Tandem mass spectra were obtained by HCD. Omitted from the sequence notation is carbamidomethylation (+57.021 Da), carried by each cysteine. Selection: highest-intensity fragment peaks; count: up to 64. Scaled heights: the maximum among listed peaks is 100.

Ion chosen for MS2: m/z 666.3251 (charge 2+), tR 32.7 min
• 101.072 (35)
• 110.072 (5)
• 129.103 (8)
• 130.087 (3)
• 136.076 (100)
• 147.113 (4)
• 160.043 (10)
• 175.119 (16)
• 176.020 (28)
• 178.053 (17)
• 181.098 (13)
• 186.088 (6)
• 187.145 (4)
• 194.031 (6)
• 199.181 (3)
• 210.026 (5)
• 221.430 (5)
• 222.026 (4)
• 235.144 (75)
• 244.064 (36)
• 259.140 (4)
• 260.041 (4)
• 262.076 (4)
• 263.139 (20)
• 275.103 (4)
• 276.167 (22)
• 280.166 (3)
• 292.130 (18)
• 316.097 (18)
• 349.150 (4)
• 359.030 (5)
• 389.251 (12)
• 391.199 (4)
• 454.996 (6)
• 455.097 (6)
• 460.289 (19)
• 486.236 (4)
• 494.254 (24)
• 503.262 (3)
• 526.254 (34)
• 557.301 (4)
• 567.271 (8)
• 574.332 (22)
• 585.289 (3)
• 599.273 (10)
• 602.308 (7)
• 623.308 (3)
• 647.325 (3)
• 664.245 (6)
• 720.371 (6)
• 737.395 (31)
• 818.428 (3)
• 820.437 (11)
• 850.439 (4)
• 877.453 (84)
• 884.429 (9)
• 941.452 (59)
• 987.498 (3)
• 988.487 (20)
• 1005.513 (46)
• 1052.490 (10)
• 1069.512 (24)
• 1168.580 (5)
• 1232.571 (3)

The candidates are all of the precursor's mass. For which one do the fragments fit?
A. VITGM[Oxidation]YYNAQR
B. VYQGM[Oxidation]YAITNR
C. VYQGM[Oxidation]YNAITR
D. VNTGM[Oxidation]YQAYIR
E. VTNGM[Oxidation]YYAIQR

C, peptide VYQGM[Oxidation]YNAITR. The counts of b and y ions that match are 2 for A, 9 for B, 12 for C, 2 for D and 2 for E.

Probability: 0.99
Peak identities: {"y1": 175.119, "y2": 276.167, "y3": 389.251, "y4": 460.289, "y5": 574.332, "y6": 737.395, "y7": 884.429, "y8": 941.452, "y9": 1069.512, "y10": 1232.571, "b2": 263.139, "b3": 391.199, "y2-NH3": 259.140, "y5-NH3": 557.301, "y6-NH3": 720.371, "y7-CH4SO": 820.437, "y8-CH4SO": 877.453, "y9-CH4SO": 1005.513, "y9-NH3": 1052.490, "y9-H2O^2": 526.254, "y10-CH4SO": 1168.580, "a2": 235.144, "int(QG)": 186.088, "int(YQ)": 292.130, "int(YQG)": 349.150, "imm Q": 101.072, "imm Y": 136.076}